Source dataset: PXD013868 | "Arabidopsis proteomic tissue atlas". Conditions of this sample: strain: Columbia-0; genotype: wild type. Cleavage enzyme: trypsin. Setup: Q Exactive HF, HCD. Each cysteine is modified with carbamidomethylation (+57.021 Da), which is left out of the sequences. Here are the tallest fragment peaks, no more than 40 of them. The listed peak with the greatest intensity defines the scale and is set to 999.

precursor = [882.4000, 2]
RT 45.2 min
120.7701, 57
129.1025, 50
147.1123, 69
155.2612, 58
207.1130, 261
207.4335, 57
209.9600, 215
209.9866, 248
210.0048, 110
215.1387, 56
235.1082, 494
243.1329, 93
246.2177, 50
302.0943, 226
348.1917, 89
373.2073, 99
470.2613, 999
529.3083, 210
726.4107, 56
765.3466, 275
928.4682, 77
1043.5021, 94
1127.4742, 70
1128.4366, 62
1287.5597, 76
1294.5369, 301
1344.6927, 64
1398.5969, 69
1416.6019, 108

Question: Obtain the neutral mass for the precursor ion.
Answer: The neutral mass is 1762.785 Da, from (m/z − 1.00728) × 2.

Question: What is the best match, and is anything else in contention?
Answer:
1. SFLEDEDSDKQPPEK (confidence 0.99)

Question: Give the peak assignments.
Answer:
- y_1-18, 129.10
- y_1, 147.11
- a_2, 207.11
- internal LE-28, 215.14
- b_2, 235.11
- internal LE, 243.13
- b_3, 348.19
- y_3, 373.21
- y_4, 470.26
- y_6, 726.41
- y_13(2+), 765.35
- y_8, 928.47
- y_9, 1043.50
- y_11, 1287.56
- b_11, 1294.54
- y_12-18, 1398.60
- y_12, 1416.60